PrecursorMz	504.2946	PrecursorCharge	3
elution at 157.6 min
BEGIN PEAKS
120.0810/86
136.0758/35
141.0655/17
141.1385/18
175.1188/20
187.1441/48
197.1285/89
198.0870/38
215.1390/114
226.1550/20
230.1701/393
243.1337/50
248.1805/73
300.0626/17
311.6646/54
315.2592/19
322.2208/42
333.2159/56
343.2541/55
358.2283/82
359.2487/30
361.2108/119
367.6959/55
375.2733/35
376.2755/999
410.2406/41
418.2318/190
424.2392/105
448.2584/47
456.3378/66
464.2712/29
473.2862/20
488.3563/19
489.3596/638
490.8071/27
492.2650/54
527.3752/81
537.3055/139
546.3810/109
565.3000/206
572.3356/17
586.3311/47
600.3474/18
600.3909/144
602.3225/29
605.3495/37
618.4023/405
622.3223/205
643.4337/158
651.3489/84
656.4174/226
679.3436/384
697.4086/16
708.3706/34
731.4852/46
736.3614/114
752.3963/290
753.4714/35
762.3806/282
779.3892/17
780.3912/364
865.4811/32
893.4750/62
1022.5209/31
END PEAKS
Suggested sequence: [TMT6plex]-MGFGGTLEIK[TMT6plex]
Confidence in the match: 99%
Modifications: a TMT 6/10/11-plex tag on the N-terminus and a TMT 6/10/11-plex tag on K10; Calculated mass: 1509.8631 Da; Precursor mass error: -0.7 ppm; Share of listed intensity explained: 74%; Bonds covered: 9 of 9; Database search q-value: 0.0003; Organism: Homo sapiens
Assigned peaks:
BEGIN PEAKS
120.0810/86 = Imm-F
136.0758/35 = ?
141.0655/17 = ?
141.1385/18 = ?
175.1188/20 = ?
187.1441/48 = internal TL-CO
197.1285/89 = internal TL-H2O
198.0870/38 = ?
215.1390/114 = internal TL
226.1550/20 = ?
230.1701/393 = intact tag
243.1337/50 = internal LE
248.1805/73 = ?
300.0626/17 = ?
311.6646/54 = ?
315.2592/19 = ?
322.2208/42 = ?
333.2159/56 = a1
343.2541/55 = ?
358.2283/82 = ?
359.2487/30 = y1-NH3
361.2108/119 = b1
367.6959/55 = ?
375.2733/35 = ?
376.2755/999 = y1
410.2406/41 = ?
418.2318/190 = b2
424.2392/105 = ?
448.2584/47 = ?
456.3378/66 = ?
464.2712/29 = ?
473.2862/20 = ?
488.3563/19 = ?
489.3596/638 = y2
490.8071/27 = ?
492.2650/54 = ?
527.3752/81 = ?
537.3055/139 = a3
546.3810/109 = ?
565.3000/206 = b3
572.3356/17 = ?
586.3311/47 = ?
600.3474/18 = ?
600.3909/144 = y3-H2O
602.3225/29 = ?
605.3495/37 = ?
618.4023/405 = y3
622.3223/205 = b4
643.4337/158 = ?
651.3489/84 = a5
656.4174/226 = ?
679.3436/384 = b5
697.4086/16 = ?
708.3706/34 = ?
731.4852/46 = y4
736.3614/114 = ?
752.3963/290 = a6
753.4714/35 = ?
762.3806/282 = b6-H2O
779.3892/17 = ?
780.3912/364 = b6
865.4811/32 = a7
893.4750/62 = b7
1022.5209/31 = b8
END PEAKS

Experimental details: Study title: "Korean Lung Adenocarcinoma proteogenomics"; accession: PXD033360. Sample organism: Homo sapiens. The sample: material: lung tissue; clinical group: never-smoker lung adenocarcinoma without EGFR or ALK alteration; extract: tryptic peptides, high-pH reversed-phase fraction, global proteome; fraction: 18. Cleaved with trypsin. Acquired on Q Exactive with HCD.